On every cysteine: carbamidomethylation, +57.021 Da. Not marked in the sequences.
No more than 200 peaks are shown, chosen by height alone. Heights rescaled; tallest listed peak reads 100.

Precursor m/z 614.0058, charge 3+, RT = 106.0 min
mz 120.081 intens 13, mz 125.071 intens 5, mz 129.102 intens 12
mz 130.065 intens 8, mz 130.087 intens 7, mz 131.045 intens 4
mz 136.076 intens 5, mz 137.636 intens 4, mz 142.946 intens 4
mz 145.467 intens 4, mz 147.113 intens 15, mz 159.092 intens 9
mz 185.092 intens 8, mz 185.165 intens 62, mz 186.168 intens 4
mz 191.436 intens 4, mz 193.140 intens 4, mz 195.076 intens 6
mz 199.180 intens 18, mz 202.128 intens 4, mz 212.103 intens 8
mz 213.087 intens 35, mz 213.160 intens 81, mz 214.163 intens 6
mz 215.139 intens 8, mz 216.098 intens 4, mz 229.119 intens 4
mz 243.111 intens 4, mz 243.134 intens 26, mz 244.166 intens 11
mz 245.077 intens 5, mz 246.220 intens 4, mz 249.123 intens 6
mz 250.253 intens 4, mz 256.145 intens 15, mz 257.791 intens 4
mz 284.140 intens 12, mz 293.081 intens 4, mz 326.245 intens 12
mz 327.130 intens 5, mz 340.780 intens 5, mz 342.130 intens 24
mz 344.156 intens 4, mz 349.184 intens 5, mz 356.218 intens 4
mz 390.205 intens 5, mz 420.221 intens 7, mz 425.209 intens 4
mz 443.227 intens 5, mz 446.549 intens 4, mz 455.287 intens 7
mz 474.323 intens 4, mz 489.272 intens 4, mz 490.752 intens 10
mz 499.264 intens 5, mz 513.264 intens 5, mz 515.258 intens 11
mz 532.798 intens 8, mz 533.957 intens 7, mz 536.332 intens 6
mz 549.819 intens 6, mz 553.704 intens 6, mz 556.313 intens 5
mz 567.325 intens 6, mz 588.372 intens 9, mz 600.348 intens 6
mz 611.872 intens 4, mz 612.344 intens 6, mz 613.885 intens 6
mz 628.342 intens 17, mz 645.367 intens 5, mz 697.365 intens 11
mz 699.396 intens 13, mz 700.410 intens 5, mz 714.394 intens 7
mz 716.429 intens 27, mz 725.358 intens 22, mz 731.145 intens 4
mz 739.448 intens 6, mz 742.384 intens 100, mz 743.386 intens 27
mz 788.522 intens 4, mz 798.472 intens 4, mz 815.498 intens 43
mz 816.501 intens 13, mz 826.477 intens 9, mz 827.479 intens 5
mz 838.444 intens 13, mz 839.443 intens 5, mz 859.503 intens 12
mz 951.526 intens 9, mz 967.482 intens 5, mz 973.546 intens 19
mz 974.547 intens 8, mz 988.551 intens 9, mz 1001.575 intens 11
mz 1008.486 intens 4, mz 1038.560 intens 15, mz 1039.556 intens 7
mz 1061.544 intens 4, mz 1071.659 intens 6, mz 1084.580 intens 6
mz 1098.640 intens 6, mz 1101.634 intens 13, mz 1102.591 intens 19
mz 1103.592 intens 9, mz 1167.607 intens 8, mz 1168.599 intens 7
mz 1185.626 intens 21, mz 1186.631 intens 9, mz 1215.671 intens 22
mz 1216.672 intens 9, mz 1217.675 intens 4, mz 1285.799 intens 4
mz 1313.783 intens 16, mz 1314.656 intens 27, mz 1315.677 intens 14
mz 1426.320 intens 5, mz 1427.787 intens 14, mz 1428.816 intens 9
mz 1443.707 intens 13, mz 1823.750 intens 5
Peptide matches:
* [+43.0058]-SLRDLNPWVQNTLLK: 0.80
* other: 0.20
Annotation: {"129.10": "y(1)-H2O", "130.09": "y(1)-NH3", "131.05": "b(1)", "147.11": "y(1)", "159.09": "imm. W", "344.16": "int(QNT)", "420.22": "b(7)^2", "443.23": "int(VQNT)", "499.26": "int(RDLN)", "513.26": "b(8)^2", "515.26": "b(4)", "549.82": "y(9)^2", "588.37": "y(5)", "600.35": "a(5)", "628.34": "b(5)", "714.39": "a(6)", "716.43": "y(6)", "725.36": "b(6)-NH3", "742.38": "b(6)", "743.39": "b(6) iso1", "798.47": "y(7)-NH3", "815.50": "y(7)", "816.50": "y(7) iso1", "838.44": "b(14)-H2O^2", "1001.58": "y(8)", "1008.49": "b(8)-NH3", "1098.64": "y(9)"}

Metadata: Digestion: trypsin. Fragmentation was carried out by HCD, with Orbitrap Exploris 480 as the instrument.